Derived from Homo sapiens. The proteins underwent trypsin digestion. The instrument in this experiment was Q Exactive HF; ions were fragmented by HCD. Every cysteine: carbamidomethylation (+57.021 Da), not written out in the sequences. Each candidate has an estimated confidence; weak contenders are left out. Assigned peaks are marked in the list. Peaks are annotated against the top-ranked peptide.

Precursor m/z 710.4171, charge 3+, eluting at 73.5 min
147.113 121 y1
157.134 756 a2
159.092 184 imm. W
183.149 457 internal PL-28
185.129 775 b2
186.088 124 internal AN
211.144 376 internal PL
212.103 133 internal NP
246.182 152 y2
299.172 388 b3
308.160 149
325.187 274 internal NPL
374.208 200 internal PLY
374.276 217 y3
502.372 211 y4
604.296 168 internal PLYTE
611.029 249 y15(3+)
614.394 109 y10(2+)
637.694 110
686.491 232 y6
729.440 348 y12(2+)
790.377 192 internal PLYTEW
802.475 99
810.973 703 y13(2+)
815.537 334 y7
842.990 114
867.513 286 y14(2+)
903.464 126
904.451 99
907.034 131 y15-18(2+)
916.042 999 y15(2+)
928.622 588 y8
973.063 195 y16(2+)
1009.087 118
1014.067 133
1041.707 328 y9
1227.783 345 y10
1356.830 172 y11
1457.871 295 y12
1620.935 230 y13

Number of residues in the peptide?
18 amino acid residues.

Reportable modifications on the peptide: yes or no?
No reportable modification.

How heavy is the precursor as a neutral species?
The expression (m/z − 1.00728) × 3 evaluates to 2128.229 Da.

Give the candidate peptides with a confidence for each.
LANPLYTEWILEAIKKVK (confidence 99%)